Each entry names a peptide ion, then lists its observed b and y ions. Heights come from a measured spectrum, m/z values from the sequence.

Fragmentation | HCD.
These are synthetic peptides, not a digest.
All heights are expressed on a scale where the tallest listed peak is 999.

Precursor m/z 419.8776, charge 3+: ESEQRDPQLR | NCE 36
175.12 519 y1+
217.08 60 b2+
257.16 90 y4++
288.20 340 y2+
392.72 230 y6++
416.26 270 y3+
456.75 260 y7++
513.31 999 y4+
521.28 70 y8++
564.79 100 y9++
628.34 70 y5+

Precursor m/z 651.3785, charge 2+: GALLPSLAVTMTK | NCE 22
242.15 460 b3+
355.23 350 b4+
474.27 160 y9++
480.25 20 y4+
530.81 90 y10++
579.32 10 y5+
587.35 10 y11++
650.35 30 y6+
652.40 10 b7+
850.47 20 y8+
947.52 999 y9+
1060.61 40 y10+

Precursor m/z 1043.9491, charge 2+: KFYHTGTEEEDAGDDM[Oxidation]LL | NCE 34
132.10 60 y1+
245.19 380 y2+
276.17 120 b2+
392.22 190 y3+
439.23 230 b3+
547.25 130 b9++
576.29 849 b4+
611.77 190 b10++
669.29 679 b11++
677.34 330 b5+
679.30 70 y6+
704.80 330 b12++
750.33 60 y7+
790.83 260 b14++
835.41 160 b7+
848.34 999 b15++
865.36 40 y8+
921.86 280 b16++
964.45 320 b8+
978.40 120 b17++
1093.49 220 b9+
1222.54 190 b10+
1337.56 240 b11+
1408.60 100 b12+
1465.62 40 b13+

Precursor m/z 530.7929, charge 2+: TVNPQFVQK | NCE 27
147.11 140 y1+
201.12 508 b2+
275.17 35 y2+
315.17 193 b3+
373.71 175 y6++
374.24 35 y3+
430.73 280 y7++
521.31 88 y4+
649.37 53 y5+
746.42 789 y6+
860.46 999 y7+

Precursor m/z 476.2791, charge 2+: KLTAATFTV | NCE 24
118.09 480 y1+
219.13 659 y2+
242.19 30 b2+
343.23 40 b3+
366.20 50 y3+
367.22 40 b7++
414.27 40 b4+
417.74 260 b8++
485.31 160 b5+
538.29 20 y5+
586.36 260 b6+
609.32 10 y6+
733.42 999 b7+
834.47 799 b8+

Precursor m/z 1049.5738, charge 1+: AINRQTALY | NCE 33
185.13 120 b2+
299.17 130 b3+
455.27 999 b4+
583.33 190 b5+
684.38 120 b6+
751.41 130 y6+
755.42 270 b7+
865.45 130 y7+
868.50 709 b8+

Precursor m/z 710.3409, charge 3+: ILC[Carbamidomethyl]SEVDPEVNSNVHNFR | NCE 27
175.12 36 y1+
227.18 205 b2+
322.19 36 y2+
387.21 132 b3+
436.23 72 y3+
543.78 36 y9++
573.29 156 y4+
656.82 999 y11++
714.34 325 y12++
763.87 313 y13++
786.40 36 y6+
817.38 24 b7+
828.39 180 y14++
871.91 445 y15++
873.43 120 y7+
951.92 614 y16++
987.48 229 y8+
1008.47 36 y17++
1086.54 96 y9+
1312.64 253 y11+
1427.67 36 y12+